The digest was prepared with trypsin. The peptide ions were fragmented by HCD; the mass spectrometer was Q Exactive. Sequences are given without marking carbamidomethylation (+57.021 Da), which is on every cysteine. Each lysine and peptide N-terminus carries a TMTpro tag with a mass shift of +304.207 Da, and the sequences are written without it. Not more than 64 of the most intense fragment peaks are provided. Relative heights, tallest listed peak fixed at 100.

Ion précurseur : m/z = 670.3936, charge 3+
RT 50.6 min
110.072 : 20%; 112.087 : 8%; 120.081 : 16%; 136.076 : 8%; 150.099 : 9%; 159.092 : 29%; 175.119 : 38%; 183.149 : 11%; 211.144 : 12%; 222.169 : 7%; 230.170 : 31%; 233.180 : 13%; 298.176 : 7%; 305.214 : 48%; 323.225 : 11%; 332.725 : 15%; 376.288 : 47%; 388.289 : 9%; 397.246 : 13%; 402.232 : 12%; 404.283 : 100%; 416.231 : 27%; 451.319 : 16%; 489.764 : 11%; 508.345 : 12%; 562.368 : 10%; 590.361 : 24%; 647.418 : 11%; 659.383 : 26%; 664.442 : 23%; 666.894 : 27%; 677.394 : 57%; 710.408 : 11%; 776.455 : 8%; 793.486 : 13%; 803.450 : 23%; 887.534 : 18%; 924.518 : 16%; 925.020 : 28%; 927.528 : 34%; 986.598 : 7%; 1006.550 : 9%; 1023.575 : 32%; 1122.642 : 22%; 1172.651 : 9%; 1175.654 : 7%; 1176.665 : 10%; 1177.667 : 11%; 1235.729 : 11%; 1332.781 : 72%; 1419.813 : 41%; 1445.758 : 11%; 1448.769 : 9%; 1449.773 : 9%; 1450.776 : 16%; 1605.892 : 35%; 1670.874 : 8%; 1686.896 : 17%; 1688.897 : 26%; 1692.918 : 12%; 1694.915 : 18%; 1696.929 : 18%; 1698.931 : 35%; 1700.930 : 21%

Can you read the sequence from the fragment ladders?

The 3+ precursor ion, m/z 670.3936, has neutral mass 2008.159 Da.

y ladder, starting at 19.018 for water plus a proton, read from the C-terminus:
y1 175.119: +156.101 = R
y3 664.442: +489.323 = a gap, perhaps G + K(+304.21)
y4 793.486: +129.044 = E
y6 1023.575: +230.089 = a gap, perhaps E + T, or M + V
y7 1122.642: +99.067 = V
y8 1235.729: +113.087 = L/I
y9 1332.781: +97.052 = P
y10 1419.813: +87.032 = S
y11 1605.892: +186.079 = W
Step from the last y ion to MH+: 403.27 = V with the terminal +304.21

From the N-terminus, the b series, with one proton (1.007) as its origin:
b1 404.283: +403.276 = V with the terminal +304.21
b2 590.361: +186.078 = W
b3 677.394: +87.033 = S
b5 887.534: +210.140 = a gap, perhaps L/I + P
b6 986.598: +99.064 = V

That gives VWSPLV(230.089 Da)E(489.323 Da)R; these steps do not settle the rest. Leu and Ile weigh the same, so both are written L.

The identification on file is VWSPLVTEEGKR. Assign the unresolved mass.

230.089 Da is TE, whose residues add up to 230.090.
489.323 Da is GK[TMTpro], whose residues add up to 489.324.
The whole peptide comes to 2008.160 Da, against 2008.159 measured.

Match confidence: high, 99%
What each peak is: 404.28 = b1+, 1332.78 = y9+, 677.39 = b3+, 305.21 = cleaved tag, 376.29 = a1+, 1419.81 = y10+, 175.12 = y1+, 1605.89 = y11+, 1023.58 = y6+, 159.09 = imm. W, 666.89 = y9++, 659.38 = b3-H2O+, 590.36 = b2+, 803.45 = y11++, 664.44 = y3+, 1122.64 = y7+, 887.53 = b5+, 332.73 = y3++, 793.49 = y4+, 397.25 = y4++, 211.14 = internal PL, 647.42 = y3-NH3+, 1235.73 = y8+, 183.15 = internal PL-CO, 710.41 = y10++, 562.37 = a2+, 1006.55 = y6-NH3+, 112.09 = imm. R-NH3, 776.46 = y4-NH3+, 298.18 = internal SPL, 986.60 = b6+